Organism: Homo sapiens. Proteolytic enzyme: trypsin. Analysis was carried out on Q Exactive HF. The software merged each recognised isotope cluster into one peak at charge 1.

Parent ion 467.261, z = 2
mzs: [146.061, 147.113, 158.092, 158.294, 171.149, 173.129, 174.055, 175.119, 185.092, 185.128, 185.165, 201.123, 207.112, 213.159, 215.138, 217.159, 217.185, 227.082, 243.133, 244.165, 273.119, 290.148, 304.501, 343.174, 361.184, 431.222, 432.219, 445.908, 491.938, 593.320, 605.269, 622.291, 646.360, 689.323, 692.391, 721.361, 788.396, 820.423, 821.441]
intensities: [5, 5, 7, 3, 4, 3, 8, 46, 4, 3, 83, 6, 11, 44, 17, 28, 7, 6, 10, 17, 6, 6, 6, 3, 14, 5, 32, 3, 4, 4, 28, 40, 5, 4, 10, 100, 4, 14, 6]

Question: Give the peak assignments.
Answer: 158.092 [y1-NH3] | 175.119 [y1] | 185.165 [a2] | 213.159 [b2] | 273.119 [y2-NH3] | 290.148 [y2] | 343.174 [y3-H2O] | 361.184 [y3] | 432.219 [y4] | 605.269 [y5-NH3] | 622.291 [y5] | 721.361 [y6] | 820.423 [y7]

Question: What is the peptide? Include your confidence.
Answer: {"LVVW[+3.9949]AADR": 0.90}

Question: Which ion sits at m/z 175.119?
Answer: That peak, m/z 175.119, is y1: the last residue (R), charge 1+.

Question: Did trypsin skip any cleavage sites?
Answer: There are none.